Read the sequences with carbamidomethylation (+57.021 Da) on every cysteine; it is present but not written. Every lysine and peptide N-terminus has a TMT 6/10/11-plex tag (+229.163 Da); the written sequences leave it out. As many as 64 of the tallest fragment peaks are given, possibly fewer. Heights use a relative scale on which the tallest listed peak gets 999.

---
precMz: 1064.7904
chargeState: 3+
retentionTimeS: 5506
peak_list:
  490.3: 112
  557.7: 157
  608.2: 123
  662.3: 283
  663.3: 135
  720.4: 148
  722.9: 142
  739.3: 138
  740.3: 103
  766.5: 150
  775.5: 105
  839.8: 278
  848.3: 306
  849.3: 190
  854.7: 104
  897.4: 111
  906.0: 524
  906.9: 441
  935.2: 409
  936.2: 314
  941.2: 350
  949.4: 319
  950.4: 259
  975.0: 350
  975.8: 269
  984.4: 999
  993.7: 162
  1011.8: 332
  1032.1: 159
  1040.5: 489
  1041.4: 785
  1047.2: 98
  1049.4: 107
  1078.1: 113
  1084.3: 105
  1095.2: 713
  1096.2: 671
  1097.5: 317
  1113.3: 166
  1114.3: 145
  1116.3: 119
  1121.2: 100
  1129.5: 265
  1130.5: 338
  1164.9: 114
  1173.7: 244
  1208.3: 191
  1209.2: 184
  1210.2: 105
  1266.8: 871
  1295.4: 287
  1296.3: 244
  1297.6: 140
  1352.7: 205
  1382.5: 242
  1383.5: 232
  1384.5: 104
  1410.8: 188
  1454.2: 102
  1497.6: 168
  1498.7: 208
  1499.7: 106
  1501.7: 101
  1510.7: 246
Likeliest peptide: HCLVNMETSCSFDSSICSGEGDDSLR (99%)
PTMs: only the fixed ones | Formula: C124[13C]4H203N36[15N]O50S4 | Matched intensity: 44% | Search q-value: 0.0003 | Measured neutral mass: 3191.349 Da | Stretches of unproven order: H1-V4, N5-M6, T8-F12, G19-E20, G21-D22, D23-R26
Annotation:
| m/z | ion |
|---|---|
| 490.3 | y4 |
| 662.3 | y6 |
| 663.3 | y6 iso1 |
| 739.3 | b4 |
| 848.3 | y8 |
| 849.3 | y8 iso1 |
| 906.0 | b13++ |
| 935.2 | y9 |
| 936.2 | y9 iso1 |
| 949.4 | b14++ |
| 984.4 | b6 |
| 1040.5 | y19++ |
| 1049.4 | b16++ |
| 1095.2 | y10 |
| 1113.3 | b7 |
| 1114.3 | b7 iso1 |
| 1129.5 | b17++ |
| 1208.3 | y11 |
| 1209.2 | y11 iso1 |
| 1295.4 | y12 |
| 1296.3 | y12 iso1 |
| 1382.5 | y13 |
| 1383.5 | y13 iso1 |
| 1497.6 | y14 |

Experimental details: The sample originates from Homo sapiens. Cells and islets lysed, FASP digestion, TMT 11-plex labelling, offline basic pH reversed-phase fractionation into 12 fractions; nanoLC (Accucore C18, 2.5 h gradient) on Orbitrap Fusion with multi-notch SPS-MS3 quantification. The sample: run type: fraction series; material: hiPSC-derived pancreatic endocrine cells and adult pancreatic islets (mixed in TMT pool); extract: basic pH reversed-phase peptide fraction. The proteins underwent trypsin digestion. Spectra were recorded on Orbitrap Fusion using CID fragmentation. Fragment tolerance: 0.5 m/z.